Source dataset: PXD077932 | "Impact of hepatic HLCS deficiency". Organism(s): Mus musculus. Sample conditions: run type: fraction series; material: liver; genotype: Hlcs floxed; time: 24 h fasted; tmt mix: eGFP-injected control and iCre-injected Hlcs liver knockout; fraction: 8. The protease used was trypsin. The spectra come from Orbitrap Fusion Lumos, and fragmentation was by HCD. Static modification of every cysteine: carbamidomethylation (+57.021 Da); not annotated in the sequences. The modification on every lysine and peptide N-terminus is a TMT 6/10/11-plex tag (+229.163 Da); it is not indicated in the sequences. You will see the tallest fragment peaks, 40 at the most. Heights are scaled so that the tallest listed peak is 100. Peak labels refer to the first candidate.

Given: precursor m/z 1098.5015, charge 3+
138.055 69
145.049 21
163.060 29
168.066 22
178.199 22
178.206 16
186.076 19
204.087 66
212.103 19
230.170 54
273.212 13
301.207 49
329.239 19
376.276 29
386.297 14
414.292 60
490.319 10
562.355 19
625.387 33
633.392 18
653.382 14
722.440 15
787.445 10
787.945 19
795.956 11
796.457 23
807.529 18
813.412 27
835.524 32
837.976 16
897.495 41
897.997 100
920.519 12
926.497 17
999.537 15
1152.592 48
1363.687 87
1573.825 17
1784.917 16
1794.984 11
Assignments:
- y(1), 376.276
- y(2), 562.355
- y(3), 633.392
- y(5), 920.519
- b(1), 329.239
- b(4)-H2O, 653.382
- oxonium HexNAc fragment, 138.055
- oxonium HexNAc-2H2O, 168.066
- oxonium HexNAc-H2O, 186.076
- oxonium HexNAc, 204.087
- Y0++, 795.956
- Y1++, 897.495
- intact tag, 230.170
Rank 1: VIN[Glycan:HexNAc2Hex8]DTWAWK
Assignment confidence: 90%
Mods: an N-glycan of composition HexNAc2Hex8 on N3
Theoretical neutral mass: 3292.4785 Da
Precursor error: +1.3 ppm
Explained intensity: 34%
Bonds covered: 5 of 8
Precursor neutral mass: 3292.483 Da
Order not shown by the fragments: I2-D4, T5-W6